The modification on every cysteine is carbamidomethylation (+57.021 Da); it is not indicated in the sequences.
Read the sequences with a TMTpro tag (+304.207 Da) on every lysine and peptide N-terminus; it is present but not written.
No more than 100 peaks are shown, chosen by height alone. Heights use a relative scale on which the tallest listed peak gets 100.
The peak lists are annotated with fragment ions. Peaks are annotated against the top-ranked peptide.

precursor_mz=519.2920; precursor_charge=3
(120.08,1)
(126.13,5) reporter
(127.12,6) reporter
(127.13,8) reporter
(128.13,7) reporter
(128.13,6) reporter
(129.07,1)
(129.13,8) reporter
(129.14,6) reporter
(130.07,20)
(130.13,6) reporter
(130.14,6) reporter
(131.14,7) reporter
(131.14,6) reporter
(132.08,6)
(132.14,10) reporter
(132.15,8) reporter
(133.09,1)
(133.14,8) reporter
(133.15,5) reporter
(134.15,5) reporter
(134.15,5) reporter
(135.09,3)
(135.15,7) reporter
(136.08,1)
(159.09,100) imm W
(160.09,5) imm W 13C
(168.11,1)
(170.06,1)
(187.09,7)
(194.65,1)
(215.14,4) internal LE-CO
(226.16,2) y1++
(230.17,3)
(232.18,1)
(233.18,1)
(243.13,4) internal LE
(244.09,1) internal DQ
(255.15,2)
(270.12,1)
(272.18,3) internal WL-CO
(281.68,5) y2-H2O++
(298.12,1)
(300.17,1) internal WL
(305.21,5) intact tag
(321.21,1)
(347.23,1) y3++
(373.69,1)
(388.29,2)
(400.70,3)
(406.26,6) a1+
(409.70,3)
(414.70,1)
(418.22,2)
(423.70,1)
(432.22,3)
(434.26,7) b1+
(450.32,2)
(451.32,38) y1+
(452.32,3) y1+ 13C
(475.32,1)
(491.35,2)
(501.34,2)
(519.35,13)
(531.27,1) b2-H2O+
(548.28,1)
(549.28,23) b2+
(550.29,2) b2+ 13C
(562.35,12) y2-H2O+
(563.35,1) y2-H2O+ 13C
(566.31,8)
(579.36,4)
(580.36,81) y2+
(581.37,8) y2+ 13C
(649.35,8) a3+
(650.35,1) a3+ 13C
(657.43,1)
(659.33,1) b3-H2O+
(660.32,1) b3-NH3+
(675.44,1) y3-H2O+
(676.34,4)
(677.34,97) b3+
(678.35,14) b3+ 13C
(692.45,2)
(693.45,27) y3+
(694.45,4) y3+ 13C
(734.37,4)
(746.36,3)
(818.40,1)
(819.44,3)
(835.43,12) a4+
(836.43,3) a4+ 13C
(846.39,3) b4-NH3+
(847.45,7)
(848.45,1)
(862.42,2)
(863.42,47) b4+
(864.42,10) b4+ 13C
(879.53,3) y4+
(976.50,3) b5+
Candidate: EDQWLEK [99%]
Elemental formula: C58[13C]14H112N12[15N]4O21
Theoretical neutral mass: 1554.8539 Da
Mass error: +0.2 ppm
From protein: Neural cell adhesion molecule 2 (Ncam2, O35136)
Protein's organism: Mus musculus
Neutral mass: 1554.854 Da
Residues whose order the peaks leave open: none

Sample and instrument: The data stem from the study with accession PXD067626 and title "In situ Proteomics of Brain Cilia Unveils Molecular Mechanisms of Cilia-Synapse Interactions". Sample from Mus musculus. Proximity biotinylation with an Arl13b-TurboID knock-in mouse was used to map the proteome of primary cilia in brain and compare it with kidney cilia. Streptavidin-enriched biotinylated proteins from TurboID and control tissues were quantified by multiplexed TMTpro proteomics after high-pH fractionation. Protease used: trypsin. Fragmentation was done with HCD.